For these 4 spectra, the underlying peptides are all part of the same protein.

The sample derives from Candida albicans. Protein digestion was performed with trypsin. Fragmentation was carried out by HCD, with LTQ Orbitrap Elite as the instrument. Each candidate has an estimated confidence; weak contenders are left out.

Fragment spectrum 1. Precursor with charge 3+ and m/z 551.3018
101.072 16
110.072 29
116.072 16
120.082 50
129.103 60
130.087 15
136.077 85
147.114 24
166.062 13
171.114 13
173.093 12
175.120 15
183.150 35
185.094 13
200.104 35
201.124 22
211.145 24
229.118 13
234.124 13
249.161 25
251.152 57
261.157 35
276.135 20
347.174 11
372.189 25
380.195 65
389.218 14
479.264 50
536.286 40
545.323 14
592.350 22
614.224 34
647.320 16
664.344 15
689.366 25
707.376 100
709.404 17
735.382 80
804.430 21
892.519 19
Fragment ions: 147.114 (y1 +K); 261.157 (y2 +N); 389.218 (y3 +Q); 536.286 (y4 +F); 664.344 (y5 +Q); 735.382 (y6 +A); 251.152 (b2 +LH); 380.195 (b3 +E); 479.264 (b4 +V); 592.350 (b5 +I); 707.376 (b6 +D); 804.430 (b7 +P); 129.103 (y1-H2O); 130.087 (y1-NH3); 372.189 (y3-NH3); 647.320 (y5-NH3); 689.366 (b6-H2O); 183.150 (internal PI-CO); 200.104 (internal AQ); 201.124 (internal EV-CO); 211.145 (internal PI); 229.118 (internal EV); 276.135 (internal QF); 347.174 (internal AQF); 101.072 (immonium Q); 110.072 (immonium H); 120.082 (immonium F)
Suggested sequence: LHEVIDPIAQFQNK
Reliability: confident

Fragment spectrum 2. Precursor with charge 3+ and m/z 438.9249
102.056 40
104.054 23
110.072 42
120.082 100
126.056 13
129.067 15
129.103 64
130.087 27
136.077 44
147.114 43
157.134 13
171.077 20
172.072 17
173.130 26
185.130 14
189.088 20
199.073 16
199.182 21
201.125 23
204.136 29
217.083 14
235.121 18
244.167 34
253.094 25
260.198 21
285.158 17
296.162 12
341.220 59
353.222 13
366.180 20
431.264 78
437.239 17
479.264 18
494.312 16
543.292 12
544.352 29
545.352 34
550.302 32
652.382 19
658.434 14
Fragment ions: 147.114 (y1 +K); 260.198 (y2 +I); 494.312 (y4 +PH); 652.382 (y6 +AS); 253.094 (b2 +HD); 366.180 (b3 +L); 479.264 (b4 +I); 550.302 (b5 +A); 129.103 (y1-H2O); 130.087 (y1-NH3); 110.072 (immonium H)
Suggested sequence: HDLIAIASPHIK
Reliability: confident

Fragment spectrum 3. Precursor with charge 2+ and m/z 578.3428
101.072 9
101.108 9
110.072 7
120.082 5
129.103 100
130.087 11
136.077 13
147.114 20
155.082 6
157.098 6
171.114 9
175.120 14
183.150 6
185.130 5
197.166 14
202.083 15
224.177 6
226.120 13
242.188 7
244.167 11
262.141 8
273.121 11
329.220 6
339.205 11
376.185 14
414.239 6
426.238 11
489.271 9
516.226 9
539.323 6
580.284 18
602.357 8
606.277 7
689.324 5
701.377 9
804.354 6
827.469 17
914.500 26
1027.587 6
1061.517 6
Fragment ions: 147.114 (y1 +K); 262.141 (y2 +D); 376.185 (y3 +N); 489.271 (y4 +I); 602.357 (y5 +L); 827.469 (y7 +PQ); 414.239 (y7++); 914.500 (y8 +S); 1027.587 (y9 +I); 242.188 (b2 +KI); 329.220 (b3 +S); 129.103 (y1-H2O); 130.087 (y1-NH3); 224.177 (b2-H2O); 101.108 (a1); 339.205 (internal PQL); 426.238 (internal ISPQ); 101.072 (immonium Q)
Suggested sequence: KISPQLINDK
Reliability: confident

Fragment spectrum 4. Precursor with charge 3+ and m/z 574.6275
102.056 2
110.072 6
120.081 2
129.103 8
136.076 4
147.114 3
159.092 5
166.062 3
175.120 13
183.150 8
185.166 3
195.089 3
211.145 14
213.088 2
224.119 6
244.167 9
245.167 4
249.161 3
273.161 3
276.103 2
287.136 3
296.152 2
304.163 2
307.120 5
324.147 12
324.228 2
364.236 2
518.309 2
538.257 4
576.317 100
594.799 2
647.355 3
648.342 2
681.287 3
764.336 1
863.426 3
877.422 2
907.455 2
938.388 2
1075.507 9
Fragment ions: 175.120 (y1 +R); 518.309 (y4 +TNK); 863.426 (y7 +SEE); 594.799 (y10++ +LPD); 324.147 (b2 +WH); 296.152 (a2); 324.228 (internal PLL); 102.056 (immonium E); 110.072 (immonium H); 159.092 (immonium W)
Suggested sequence: WHPLLPDSEETNKR
Reliability: confident

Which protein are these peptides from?
Altered inheritance of mitochondria protein 9, mitochondrial (AIM9, Q5A922).

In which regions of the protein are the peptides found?
WHPLLPDSEETNKR (227-240), LHEVIDPIAQFQNK (241-254), KISPQLINDK (376-385), HDLIAIASPHIK (490-501).

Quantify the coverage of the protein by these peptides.
50 of 624 residues covered (8%).